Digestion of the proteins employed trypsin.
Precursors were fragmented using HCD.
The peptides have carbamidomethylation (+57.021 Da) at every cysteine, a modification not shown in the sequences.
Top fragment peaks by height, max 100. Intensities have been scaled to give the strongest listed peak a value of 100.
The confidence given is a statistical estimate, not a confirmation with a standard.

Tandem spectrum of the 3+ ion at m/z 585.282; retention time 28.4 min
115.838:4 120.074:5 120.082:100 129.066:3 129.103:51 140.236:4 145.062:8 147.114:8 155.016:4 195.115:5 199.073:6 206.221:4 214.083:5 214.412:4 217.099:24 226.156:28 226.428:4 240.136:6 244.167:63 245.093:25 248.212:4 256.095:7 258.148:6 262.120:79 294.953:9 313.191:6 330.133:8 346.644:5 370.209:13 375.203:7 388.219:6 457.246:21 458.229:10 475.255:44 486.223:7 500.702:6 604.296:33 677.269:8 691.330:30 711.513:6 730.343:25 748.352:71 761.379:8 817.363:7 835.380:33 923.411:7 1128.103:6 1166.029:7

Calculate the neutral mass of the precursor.
Take the m/z, subtract 1.00728, multiply what remains by 3, and you get 1752.824 Da.

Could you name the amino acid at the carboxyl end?
Lysine, i.e. K.

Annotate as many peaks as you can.
y1 +K (147.114); y2 +P (244.167); y4 +GS (388.219); y5 +S (475.255); y6 +E (604.296); y7 +S (691.330); y8 +G (748.352); y9 +S (835.380); b2 +FN (262.120); b3 +I (375.203); b6 +KEE (761.379); y1-H2O (129.103); y2-H2O (226.156); y3-H2O (313.191); y4-H2O (370.209); y5-H2O (457.246); y5-NH3 (458.229); y8-H2O (730.343); y9-H2O (817.363); b2-NH3 (245.093); internal SG (145.062); internal KE-H2O (240.136); internal KE (258.148); internal EEA (330.133); imm(F) (120.082)

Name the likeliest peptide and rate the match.
FNIKEEASSGSESGSPK
Certainty: 99%

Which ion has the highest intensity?
The ion at m/z 120.082 is imm(F), corresponding to the immonium ion of phenylalanine.

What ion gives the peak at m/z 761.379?
Assignment for m/z 761.379: b6, i.e. the first 6 residues (FNIKEE), charge 1+.

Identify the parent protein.
Chromodomain-helicase-DNA-binding protein 2 (CHD2, O14647), residues 122 to 138.

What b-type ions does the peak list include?
b2, b3 and b6.